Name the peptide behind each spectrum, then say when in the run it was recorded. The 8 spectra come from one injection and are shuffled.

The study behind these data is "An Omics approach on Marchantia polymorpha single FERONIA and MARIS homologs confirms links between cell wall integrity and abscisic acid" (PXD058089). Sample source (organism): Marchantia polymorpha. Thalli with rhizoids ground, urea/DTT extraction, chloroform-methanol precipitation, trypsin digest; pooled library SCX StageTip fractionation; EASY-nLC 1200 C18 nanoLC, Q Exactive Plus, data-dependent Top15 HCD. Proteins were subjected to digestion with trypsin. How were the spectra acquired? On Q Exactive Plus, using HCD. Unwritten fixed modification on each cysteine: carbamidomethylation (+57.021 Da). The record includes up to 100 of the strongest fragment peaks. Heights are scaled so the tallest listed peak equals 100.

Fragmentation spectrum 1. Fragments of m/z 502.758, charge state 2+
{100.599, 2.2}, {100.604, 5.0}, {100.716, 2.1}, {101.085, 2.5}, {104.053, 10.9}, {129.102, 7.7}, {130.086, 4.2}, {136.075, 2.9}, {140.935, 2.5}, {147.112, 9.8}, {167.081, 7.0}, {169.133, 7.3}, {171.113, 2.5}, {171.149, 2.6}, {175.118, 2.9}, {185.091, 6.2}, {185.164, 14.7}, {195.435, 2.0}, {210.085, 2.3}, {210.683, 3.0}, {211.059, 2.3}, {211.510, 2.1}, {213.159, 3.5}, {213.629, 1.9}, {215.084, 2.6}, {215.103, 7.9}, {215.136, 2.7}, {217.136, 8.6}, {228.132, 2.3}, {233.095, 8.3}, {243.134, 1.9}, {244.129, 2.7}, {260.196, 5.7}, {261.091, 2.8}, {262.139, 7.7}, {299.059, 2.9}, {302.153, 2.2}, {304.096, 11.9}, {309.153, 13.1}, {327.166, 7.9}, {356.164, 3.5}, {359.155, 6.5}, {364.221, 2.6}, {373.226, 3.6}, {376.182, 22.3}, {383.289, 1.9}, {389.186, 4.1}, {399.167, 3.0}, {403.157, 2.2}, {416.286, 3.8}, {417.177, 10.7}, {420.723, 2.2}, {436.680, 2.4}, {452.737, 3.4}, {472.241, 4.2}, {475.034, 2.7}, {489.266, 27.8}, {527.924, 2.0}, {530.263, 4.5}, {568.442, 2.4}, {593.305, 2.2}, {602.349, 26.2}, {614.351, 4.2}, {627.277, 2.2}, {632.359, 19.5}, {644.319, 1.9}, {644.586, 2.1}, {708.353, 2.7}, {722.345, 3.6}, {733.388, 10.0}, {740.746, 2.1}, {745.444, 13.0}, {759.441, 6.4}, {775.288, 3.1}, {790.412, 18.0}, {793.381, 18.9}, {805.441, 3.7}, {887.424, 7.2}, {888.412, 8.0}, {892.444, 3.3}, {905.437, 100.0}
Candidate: VN(+0.98)GMLLNDK
Confidence: secure, 99%
Ions assigned:
imm M 104.053
y1-H2O 129.102
y1-NH3 130.086
y1 147.112
b2 215.103
LN internal 228.132
a3 244.129
y2 262.139
GML internal 302.153
N(+0.98)GM internal 304.096
y3-NH3 359.155
y3 376.182
N(+0.98)GML internal 417.177
y4-NH3 472.241
y4 489.266
y5 602.349
y6 733.388
y7 790.412
y8-H2O 887.424
y8-NH3 888.412
y8 905.437
Eluted at 49.2 min

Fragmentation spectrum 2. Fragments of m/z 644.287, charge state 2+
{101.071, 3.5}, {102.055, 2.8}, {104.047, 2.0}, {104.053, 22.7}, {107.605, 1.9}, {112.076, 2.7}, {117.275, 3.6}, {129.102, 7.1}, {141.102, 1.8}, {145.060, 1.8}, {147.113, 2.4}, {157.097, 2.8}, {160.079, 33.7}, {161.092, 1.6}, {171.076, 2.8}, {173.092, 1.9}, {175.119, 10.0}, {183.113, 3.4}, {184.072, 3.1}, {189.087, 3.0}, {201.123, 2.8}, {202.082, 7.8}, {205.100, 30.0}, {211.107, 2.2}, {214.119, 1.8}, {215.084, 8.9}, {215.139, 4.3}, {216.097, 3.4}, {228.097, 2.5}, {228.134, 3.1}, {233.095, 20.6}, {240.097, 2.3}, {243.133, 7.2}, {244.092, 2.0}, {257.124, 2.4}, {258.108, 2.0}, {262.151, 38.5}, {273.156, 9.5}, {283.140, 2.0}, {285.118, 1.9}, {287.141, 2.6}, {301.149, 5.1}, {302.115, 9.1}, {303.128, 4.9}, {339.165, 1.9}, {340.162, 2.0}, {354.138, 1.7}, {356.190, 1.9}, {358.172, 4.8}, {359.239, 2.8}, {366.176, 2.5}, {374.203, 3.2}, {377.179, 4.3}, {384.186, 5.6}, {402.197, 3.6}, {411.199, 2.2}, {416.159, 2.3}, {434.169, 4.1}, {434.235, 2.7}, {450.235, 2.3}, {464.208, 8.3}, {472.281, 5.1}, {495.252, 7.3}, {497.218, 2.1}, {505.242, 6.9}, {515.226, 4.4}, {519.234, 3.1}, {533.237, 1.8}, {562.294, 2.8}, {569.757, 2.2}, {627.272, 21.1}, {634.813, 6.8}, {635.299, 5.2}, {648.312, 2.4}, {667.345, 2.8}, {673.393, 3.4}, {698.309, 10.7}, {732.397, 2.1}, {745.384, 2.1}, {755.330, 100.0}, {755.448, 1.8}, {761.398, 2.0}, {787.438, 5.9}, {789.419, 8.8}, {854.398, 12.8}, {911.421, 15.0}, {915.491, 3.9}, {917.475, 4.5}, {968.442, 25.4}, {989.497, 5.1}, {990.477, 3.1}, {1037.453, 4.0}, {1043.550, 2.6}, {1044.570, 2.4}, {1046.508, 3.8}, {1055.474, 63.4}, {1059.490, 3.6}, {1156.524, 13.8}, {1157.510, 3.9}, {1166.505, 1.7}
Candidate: MTSGGVGAYSDSR
Confidence: secure, 99%
Ions assigned:
imm M 104.053
GV-CO internal 129.102
SG internal 145.060
GV internal 157.097
TS-CO internal 161.092
TS-H2O internal 171.076
y1 175.119
SGG-H2O internal 184.072
TS internal 189.087
SGG internal 202.082
a2 205.100
GGV internal 214.119
b2-H2O 215.084
VGA internal 228.134
b2 233.095
y2 262.151
SGGV internal 301.149
b3-H2O 302.115
TSGG internal 303.128
y3 377.179
b5-H2O 416.159
b5 434.169
y4 464.208
a6 505.242
b6-H2O 515.226
y11-H2O++ 519.234
b6 533.237
y12-H2O++ 569.757
y5 627.272
y6 698.309
y7 755.330
y8 854.398
y9 911.421
y10 968.442
y11 1055.474
y12 1156.524
Eluted at 30.7 min

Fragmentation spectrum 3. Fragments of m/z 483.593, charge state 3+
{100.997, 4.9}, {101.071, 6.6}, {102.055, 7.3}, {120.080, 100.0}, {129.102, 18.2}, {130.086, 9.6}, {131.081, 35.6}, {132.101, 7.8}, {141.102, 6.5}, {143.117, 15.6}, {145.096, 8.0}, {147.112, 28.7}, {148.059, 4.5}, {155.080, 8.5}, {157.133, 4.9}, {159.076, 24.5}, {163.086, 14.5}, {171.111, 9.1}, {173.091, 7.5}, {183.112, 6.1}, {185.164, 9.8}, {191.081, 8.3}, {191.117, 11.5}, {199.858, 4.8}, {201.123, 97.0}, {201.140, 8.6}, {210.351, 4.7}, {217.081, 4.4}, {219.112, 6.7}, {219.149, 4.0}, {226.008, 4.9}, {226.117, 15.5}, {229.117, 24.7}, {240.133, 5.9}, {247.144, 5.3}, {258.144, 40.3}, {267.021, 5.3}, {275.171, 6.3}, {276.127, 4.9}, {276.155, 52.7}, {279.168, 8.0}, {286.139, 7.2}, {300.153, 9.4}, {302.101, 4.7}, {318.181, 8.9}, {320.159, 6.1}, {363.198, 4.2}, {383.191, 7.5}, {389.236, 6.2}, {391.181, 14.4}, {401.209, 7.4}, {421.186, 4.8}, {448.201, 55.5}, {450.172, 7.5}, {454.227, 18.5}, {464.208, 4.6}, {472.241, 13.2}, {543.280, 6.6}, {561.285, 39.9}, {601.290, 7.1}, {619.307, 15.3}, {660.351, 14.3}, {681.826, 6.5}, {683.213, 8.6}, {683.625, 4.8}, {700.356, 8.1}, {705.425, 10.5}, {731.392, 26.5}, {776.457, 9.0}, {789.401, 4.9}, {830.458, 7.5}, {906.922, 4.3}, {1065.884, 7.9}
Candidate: DLATAFVAVLGN(+0.98)EK
Confidence: secure, 99%
Ions assigned:
imm E 102.055
imm F 120.080
y1-H2O 129.102
y1-NH3 130.086
VA-CO internal 143.117
AT-CO internal 145.096
y1 147.112
AT-H2O internal 155.080
VA internal 171.111
AT internal 173.091
AF-CO internal 191.117
a2 201.123
AF internal 219.112
FV-CO internal 219.149
b2 229.117
FV internal 247.144
y2-H2O 258.144
y2 276.155
LGN(+0.98) internal 286.139
b3 300.153
AFV internal 318.181
TAF internal 320.159
b4-H2O 383.191
y3 391.181
y4 448.201
b5-H2O 454.227
b5 472.241
y5-H2O 543.280
y5 561.285
b6-H2O 601.290
b6 619.307
y6 660.351
b7-H2O 700.356
y7 731.392
b8 789.401
y8 830.458
Eluted at 95.6 min

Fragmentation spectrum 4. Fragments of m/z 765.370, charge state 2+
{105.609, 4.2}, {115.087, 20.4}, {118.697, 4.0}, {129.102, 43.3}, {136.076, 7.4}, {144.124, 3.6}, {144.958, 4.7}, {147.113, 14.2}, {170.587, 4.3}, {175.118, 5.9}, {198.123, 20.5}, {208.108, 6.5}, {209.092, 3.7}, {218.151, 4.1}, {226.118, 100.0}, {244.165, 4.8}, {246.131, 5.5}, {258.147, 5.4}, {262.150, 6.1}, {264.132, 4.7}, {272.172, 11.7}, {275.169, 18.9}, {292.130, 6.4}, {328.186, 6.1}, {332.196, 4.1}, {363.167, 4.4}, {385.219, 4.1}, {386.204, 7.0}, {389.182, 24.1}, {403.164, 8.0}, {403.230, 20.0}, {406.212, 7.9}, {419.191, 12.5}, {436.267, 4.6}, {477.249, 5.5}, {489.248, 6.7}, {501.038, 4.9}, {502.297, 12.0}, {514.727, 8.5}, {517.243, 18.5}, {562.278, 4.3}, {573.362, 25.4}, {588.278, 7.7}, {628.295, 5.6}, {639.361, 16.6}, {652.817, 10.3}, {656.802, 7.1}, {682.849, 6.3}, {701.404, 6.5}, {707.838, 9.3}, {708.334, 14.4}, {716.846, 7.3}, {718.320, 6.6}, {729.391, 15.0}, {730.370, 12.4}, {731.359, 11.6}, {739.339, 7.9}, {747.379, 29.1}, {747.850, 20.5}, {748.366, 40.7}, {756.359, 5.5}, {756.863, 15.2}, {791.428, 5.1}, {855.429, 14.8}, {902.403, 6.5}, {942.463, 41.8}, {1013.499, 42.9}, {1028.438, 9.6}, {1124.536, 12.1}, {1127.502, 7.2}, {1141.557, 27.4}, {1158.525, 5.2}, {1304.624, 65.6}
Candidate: PQYQASSEHVQGAK
Confidence: secure, 99%
Ions assigned:
y1-H2O 129.102
imm Y 136.076
y1 147.113
a2 198.123
b2-H2O 208.108
b2-NH3 209.092
y2 218.151
b2 226.118
y3-NH3 258.147
QY-CO internal 264.132
y3 275.169
QY internal 292.130
YQA internal 363.167
y4-H2O 385.219
y4-NH3 386.204
b3 389.182
y4 403.230
a4 489.248
y5 502.297
b9++ 514.727
b4 517.243
y11-H2O++ 562.278
b5 588.278
b11++ 628.295
y6 639.361
y12++ 652.817
b12++ 656.802
y13-H2O++ 707.838
y13-NH3++ 708.334
y13++ 716.846
precursor-H2O++ 756.359
precursor-NH3++ 756.863
y8 855.429
y9 942.463
y10 1013.499
b9 1028.438
y11-NH3 1124.536
b10 1127.502
y11 1141.557
y12 1304.624
Eluted at 18.3 min

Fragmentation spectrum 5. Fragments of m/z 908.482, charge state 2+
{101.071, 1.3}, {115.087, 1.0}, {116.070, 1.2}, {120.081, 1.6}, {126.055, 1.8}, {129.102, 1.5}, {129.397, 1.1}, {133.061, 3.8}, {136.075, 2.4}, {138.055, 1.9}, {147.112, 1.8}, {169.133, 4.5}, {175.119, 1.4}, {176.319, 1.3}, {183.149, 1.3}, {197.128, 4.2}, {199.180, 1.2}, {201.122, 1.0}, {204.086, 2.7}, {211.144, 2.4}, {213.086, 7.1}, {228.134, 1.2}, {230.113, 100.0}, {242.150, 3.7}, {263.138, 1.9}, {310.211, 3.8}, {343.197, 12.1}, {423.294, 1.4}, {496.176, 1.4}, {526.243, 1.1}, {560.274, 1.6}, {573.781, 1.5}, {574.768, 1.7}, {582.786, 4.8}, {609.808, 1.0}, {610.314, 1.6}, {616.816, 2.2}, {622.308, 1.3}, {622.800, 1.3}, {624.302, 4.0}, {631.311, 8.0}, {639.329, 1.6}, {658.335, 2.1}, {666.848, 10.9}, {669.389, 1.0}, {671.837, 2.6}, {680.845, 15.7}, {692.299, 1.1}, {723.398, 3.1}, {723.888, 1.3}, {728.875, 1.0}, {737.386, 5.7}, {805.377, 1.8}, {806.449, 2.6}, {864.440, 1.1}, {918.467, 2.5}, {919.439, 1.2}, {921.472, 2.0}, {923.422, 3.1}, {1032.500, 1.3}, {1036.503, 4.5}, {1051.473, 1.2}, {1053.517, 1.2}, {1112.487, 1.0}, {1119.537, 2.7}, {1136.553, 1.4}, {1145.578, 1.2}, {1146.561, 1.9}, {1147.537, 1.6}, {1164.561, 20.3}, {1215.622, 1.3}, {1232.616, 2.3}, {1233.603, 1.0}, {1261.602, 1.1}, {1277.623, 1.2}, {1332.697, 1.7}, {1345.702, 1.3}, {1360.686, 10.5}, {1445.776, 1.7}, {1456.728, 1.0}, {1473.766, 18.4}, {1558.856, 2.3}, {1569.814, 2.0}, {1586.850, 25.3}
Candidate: LQSLNIHDDQPVIIPN
Confidence: secure, 99%
Ions assigned:
imm Q 101.071
y1 133.061
PV-CO internal 169.133
IP-CO internal 183.149
PV internal 197.128
SL internal 201.122
IP internal 211.144
y2-NH3 213.086
LN internal 228.134
y2 230.113
b2 242.150
PVI internal 310.211
y3 343.197
PVII internal 423.294
HDDQ internal 496.176
b10-H2O++ 573.781
b10++ 582.786
b11-H2O++ 622.308
b11-NH3++ 622.800
b11++ 631.311
b6 669.389
b12-H2O++ 671.837
b12++ 680.845
b13-NH3++ 728.875
b13++ 737.386
b7 806.449
b8 921.472
b9 1036.503
b10-H2O 1146.561
b10-NH3 1147.537
b10 1164.561
b12 1360.686
a13 1445.776
b13-NH3 1456.728
b13 1473.766
a14 1558.856
b14-NH3 1569.814
b14 1586.850
Eluted at 79.9 min

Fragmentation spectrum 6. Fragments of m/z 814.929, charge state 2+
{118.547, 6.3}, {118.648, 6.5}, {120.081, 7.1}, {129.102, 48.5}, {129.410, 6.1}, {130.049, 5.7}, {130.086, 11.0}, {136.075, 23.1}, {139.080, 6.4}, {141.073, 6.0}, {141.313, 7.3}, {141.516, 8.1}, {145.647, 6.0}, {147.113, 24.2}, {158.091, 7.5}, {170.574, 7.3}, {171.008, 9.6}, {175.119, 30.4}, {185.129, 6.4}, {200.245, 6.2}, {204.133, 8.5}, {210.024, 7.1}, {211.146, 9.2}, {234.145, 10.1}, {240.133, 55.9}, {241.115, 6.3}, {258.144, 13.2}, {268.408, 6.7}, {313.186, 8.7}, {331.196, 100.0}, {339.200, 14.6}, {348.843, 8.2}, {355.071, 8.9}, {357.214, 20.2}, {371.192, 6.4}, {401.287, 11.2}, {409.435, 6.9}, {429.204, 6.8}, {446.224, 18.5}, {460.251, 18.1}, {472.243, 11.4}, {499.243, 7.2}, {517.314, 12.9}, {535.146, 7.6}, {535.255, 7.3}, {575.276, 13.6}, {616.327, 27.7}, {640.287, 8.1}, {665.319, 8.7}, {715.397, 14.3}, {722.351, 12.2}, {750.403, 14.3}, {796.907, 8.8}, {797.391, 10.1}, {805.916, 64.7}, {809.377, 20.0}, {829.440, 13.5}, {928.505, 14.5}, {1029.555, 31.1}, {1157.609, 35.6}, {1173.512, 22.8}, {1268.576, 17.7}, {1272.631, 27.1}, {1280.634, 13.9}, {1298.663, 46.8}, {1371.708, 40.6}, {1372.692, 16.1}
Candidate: EKVN(+0.98)GATVNVGIDPSK
Confidence: secure, 99%
Ions assigned:
y1-H2O 129.102
y1-NH3 130.086
y1 147.113
y2 234.145
b2-H2O 240.133
b2-NH3 241.115
b2 258.144
y3-H2O 313.186
y3 331.196
b3-H2O 339.200
b3 357.214
y4-NH3 429.204
y4 446.224
b4 472.243
y6 616.327
y7 715.397
y15++ 750.403
precursor-H2O++ 805.916
y8 829.440
y9 928.505
y10 1029.555
y12 1157.609
y13 1272.631
b13-H2O 1280.634
b13 1298.663
y14 1371.708
Eluted at 52.8 min

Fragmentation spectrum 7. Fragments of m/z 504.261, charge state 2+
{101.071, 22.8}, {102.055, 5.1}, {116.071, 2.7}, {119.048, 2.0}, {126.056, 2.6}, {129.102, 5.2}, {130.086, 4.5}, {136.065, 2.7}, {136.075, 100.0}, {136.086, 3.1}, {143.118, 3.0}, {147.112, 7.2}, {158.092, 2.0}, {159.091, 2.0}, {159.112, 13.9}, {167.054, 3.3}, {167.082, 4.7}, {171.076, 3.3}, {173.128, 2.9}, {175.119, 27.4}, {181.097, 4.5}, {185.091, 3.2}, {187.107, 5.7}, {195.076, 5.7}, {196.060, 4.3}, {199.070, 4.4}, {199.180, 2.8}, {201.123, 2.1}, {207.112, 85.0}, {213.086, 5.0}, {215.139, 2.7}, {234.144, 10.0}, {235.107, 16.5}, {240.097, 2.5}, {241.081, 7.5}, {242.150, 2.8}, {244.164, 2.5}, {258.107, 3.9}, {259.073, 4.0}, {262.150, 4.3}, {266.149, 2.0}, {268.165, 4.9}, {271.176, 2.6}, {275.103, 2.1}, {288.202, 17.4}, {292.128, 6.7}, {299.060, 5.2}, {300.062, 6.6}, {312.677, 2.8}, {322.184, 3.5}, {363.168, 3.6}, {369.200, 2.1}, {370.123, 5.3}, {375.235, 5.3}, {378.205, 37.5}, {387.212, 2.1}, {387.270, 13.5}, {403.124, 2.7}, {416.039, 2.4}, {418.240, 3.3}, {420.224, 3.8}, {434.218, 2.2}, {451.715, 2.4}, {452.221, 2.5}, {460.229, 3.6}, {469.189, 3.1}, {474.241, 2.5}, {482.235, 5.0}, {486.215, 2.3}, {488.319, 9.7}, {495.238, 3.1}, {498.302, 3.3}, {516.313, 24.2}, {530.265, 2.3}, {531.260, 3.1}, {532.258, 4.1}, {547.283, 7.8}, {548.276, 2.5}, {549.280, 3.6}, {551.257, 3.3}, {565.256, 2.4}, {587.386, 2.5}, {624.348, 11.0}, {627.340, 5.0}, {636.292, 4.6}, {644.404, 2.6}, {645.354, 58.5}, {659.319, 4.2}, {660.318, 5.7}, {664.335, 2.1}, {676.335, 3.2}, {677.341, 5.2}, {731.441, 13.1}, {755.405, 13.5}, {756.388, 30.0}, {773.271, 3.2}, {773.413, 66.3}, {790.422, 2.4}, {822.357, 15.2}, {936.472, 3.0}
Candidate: AYQEQ(+0.98)VLR
Confidence: secure, 99%
Ions assigned:
imm Q 101.071
imm E 102.055
imm Y 136.075
y1-NH3 158.092
y1 175.119
a2 207.112
b2 235.107
QE-H2O internal 240.097
QE internal 258.107
y2-NH3 271.176
y2 288.202
YQ internal 292.128
b3 363.168
y6-H2O++ 378.205
y6++ 387.212
y3 387.270
y7-NH3++ 460.229
QEQ(+0.98)V internal 486.215
y4-H2O 498.302
y4 516.313
y5-H2O 627.340
y5 645.354
y6-H2O 755.405
y6-NH3 756.388
y6 773.413
y7 936.472
Eluted at 38.0 min

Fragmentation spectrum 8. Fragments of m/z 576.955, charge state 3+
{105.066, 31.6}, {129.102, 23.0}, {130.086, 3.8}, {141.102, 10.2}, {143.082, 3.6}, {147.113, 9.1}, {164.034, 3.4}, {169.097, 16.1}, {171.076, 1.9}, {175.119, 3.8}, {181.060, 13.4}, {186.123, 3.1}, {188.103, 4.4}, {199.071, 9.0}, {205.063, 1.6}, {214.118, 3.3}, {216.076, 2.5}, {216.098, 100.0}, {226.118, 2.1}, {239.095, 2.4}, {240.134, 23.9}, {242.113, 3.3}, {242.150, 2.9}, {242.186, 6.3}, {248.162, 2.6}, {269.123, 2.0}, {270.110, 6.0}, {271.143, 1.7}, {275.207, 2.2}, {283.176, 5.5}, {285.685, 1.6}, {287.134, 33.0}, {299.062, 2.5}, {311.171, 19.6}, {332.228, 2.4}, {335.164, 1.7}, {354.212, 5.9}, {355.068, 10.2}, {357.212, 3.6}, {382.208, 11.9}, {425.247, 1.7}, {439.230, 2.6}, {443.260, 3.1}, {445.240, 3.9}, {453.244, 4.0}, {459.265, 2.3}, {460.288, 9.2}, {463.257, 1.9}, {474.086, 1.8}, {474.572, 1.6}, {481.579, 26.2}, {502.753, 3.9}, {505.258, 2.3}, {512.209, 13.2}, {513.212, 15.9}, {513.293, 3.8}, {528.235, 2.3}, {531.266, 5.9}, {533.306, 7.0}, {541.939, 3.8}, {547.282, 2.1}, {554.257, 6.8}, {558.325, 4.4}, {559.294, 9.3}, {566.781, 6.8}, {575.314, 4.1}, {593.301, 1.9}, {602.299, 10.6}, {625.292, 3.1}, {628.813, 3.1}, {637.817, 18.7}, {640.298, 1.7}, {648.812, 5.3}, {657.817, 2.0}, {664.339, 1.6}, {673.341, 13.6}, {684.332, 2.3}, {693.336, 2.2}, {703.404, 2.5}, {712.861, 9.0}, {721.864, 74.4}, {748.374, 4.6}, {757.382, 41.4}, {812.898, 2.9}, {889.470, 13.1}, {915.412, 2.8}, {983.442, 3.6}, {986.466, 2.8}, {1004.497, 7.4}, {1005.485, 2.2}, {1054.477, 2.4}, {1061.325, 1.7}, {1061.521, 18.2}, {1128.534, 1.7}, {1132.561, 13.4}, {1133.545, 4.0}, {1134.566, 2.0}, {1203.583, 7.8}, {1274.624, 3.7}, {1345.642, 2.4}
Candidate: SQAPAAAAGN(+0.98)GEKDQGKK
Confidence: secure, 99%
Ions assigned:
y1-H2O 129.102
y1-NH3 130.086
AP-CO internal 141.102
AA internal 143.082
y1 147.113
AP internal 169.097
GK internal 186.123
a2 188.103
b2-NH3 199.071
AAA internal 214.118
b2 216.098
APA internal 240.134
b3-H2O 269.123
b3-NH3 270.110
y2 275.207
b3 287.134
APAA internal 311.171
y3 332.228
PAAAA internal 382.208
PAAAAG internal 439.230
y4-NH3 443.260
y8++ 445.240
y4 460.288
y15+++ 481.579
y9++ 502.753
y16+++ 505.258
y10++ 531.266
y11++ 566.781
y5 575.314
y12-H2O++ 593.301
y12++ 602.299
y13-H2O++ 628.813
y13++ 637.817
y14-H2O++ 664.339
y14++ 673.341
y6 703.404
y15-H2O++ 712.861
y15++ 721.864
y16-H2O++ 748.374
y16++ 757.382
y17-NH3++ 812.898
y8 889.470
y9 1004.497
y10 1061.521
y11 1132.561
y12 1203.583
y13 1274.624
Eluted at 6.9 min